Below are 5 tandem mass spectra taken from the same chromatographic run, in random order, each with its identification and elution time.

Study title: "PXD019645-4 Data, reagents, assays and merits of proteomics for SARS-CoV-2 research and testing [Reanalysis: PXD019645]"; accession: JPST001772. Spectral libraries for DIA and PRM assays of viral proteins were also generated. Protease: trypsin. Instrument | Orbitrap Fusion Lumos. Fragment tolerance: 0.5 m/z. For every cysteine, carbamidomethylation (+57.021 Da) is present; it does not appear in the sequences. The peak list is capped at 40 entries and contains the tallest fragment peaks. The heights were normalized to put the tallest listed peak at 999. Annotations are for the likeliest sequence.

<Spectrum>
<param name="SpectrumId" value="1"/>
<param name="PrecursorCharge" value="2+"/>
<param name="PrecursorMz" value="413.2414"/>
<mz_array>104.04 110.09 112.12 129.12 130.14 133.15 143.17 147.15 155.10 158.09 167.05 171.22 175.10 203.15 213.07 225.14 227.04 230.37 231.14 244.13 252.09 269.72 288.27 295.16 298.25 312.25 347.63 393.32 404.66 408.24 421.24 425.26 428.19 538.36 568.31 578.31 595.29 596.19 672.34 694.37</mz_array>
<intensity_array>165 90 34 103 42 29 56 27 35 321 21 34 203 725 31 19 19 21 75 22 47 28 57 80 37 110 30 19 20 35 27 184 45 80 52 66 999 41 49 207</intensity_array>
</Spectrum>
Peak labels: 175.10: y1 +R, 312.25: y2 +H, 425.26: y3 +I, 538.36: y4 +I, 269.72: y4(2+), 595.29: y5 +G, 298.25: y5(2+), 694.37: y6 +V, 231.14: b2 +MV, 288.27: b3 +G, 158.09: y1-17, 295.16: y2-17, 408.24: y3-17, 578.31: y5-17, 213.07: b2-18, 203.15: a2, 110.09: imm H, 596.19: y5 13C
Best match: MVGIIHR, firm
Retention time: 5.5 min

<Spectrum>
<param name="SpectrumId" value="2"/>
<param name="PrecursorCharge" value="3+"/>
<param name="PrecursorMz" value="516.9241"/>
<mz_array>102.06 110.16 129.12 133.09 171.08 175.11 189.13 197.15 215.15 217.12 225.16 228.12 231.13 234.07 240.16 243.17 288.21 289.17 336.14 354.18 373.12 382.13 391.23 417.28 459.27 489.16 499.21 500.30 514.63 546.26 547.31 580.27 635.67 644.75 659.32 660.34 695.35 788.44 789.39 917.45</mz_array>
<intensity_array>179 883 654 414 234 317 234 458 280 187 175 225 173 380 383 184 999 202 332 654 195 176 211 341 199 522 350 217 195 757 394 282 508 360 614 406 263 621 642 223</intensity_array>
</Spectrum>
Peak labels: 175.11: y1 +R, 288.21: y2 +L, 417.28: y3 +E, 546.26: y4 +E, 659.32: y5 +I, 788.44: y6 +E, 580.27: y9(2+) +LEK, 644.75: y10(2+) +E, 695.35: y11(2+) +T, 391.23: b3 +CTE, 373.12: b3-18, 133.09: a1, 234.07: a2
Best match: CTELEKEIEELR, firm
Retention time: 10.4 min

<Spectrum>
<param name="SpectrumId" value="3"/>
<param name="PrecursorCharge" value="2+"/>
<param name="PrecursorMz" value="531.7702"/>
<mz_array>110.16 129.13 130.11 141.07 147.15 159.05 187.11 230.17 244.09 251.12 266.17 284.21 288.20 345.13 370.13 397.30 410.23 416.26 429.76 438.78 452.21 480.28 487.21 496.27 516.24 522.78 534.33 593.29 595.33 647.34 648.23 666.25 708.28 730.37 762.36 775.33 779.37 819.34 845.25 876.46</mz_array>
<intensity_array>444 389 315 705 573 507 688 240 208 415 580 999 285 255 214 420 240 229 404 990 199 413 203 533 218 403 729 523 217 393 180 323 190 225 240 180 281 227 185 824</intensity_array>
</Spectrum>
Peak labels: 147.15: y1 +K, 284.21: y2 +H, 397.30: y3 +I, 534.33: y4 +H, 647.34: y5 +I, 762.36: y6 +D, 819.34: y7 +G, 410.23: y7(2+), 876.46: y8 +G, 438.78: y8(2+), 496.27: y9(2+) +D, 187.11: b2 +AD, 244.09: b3 +G, 416.26: b5 +GD, 666.25: b7 +IH, 779.37: b8 +I, 129.13: y1-18, 266.17: y2-18, 516.24: y4-18, 487.21: y9-18(2+), 159.05: a2, 522.78: prec-18(2+), 110.16: imm H, 648.23: y5 13C
Best match: ADGGDIHIHK, firm
Retention time: 3.2 min

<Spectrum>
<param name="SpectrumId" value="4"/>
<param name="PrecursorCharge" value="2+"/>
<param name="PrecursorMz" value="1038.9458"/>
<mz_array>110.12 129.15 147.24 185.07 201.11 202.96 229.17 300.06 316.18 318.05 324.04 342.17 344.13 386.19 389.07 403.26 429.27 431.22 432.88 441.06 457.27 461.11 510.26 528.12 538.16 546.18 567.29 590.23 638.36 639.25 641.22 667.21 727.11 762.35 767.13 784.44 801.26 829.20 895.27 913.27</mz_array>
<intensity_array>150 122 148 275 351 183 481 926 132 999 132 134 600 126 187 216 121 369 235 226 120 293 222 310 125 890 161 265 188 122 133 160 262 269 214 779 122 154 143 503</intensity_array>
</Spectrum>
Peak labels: 147.24: y1 +K, 461.11: y4 +NAE, 590.23: y5 +E, 727.11: y6 +H, 784.44: y7 +G, 913.27: y8 +E, 202.96: b2 +DS, 318.05: b3 +D, 431.22: b4 +L, 546.18: b5 +D, 129.15: y1-18, 895.27: y8-18, 185.07: b2-18, 300.06: b3-18, 528.12: b5-18, 641.22: b6-18, 801.26: b7-18, 403.26: a4, 110.12: imm H
Best match: DSDLDICMTLEGHENAEK, firm
Retention time: 10.7 min

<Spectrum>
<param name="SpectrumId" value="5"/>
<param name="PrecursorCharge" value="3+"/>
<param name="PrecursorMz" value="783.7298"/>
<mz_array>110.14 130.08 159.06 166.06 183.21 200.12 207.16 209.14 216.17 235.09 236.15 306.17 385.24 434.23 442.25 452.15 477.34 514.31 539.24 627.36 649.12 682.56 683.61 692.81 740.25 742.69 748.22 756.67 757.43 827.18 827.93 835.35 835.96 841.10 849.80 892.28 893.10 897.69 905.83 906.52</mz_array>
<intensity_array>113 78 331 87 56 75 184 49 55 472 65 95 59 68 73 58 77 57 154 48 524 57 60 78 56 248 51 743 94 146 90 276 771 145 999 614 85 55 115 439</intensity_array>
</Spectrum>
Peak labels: 442.25: y4, 539.24: y5 +P, 385.24: b3 +RVE, 514.31: b4 +E, 627.36: b5 +L, 740.25: b6 +L, 477.34: b8(2+) +GR, 649.12: b11(2+) +PMD, 756.67: b13(2+) +SQ, 849.80: b14(2+) +W, 905.83: b15(2+) +I, 216.17: y2-18, 110.14: imm H, 159.06: imm W
Best match: RVEELLGRPMDSQWIPHAQS, firm
Retention time: 10.9 min